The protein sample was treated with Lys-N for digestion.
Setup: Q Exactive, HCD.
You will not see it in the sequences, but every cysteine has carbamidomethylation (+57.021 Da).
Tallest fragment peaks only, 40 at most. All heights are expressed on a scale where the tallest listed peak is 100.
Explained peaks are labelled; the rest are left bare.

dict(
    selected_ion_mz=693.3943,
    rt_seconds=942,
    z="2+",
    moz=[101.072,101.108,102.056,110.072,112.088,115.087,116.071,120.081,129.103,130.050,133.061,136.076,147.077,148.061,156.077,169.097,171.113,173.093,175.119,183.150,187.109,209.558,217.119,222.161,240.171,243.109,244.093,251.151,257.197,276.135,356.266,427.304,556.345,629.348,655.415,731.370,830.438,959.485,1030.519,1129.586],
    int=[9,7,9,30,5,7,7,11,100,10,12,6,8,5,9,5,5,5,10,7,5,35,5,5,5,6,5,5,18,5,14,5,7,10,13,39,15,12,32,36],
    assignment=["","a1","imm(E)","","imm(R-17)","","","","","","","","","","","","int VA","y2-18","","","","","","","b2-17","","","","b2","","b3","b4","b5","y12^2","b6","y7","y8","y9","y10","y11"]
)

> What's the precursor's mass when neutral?
With 1.00728 as the proton mass, (m/z − 1.00728) × 2 = 1384.774 Da.

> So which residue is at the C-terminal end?
A = alanine.

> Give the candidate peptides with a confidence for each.
KKVAEVPGRETTA
Estimated probability: 0.99